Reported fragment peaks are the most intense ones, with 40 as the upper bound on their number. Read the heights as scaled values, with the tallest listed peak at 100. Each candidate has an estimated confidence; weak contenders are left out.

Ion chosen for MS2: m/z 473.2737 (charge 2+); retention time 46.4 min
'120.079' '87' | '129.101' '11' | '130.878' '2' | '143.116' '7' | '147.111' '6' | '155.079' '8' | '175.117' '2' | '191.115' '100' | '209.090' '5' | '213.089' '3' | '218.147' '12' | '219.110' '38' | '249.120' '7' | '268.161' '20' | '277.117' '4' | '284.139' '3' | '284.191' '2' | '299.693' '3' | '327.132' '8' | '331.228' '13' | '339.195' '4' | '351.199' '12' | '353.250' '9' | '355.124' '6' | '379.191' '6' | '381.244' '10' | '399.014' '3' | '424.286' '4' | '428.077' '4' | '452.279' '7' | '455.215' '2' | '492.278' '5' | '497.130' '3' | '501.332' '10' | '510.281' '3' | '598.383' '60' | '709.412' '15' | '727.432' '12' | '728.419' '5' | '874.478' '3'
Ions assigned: imm. F 120.079, y1-H2O 129.101, y1 147.111, internal PG 155.079, a2 191.115, y2 218.147, b2 219.110, internal FE-CO 249.120, internal PGL 268.161, internal FE 277.117, internal GLL 284.191, y6^2+ 299.693, y3 331.228, internal PGLL 381.244, internal PGLLA 452.279, y5 501.332, y6 598.383, y7-H2O 709.412
ID: AFEPGLLAK
Certainty: 99%
Next best: -
Error: -0.3 ppm
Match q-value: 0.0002
Measured neutral mass: 944.533 Da

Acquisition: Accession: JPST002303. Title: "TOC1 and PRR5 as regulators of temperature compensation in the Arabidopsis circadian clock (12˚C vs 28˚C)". Organism: Arabidopsis thaliana. Peptides were generated by digestion with trypsin. How were the spectra acquired? On Orbitrap Exploris 480, using HCD.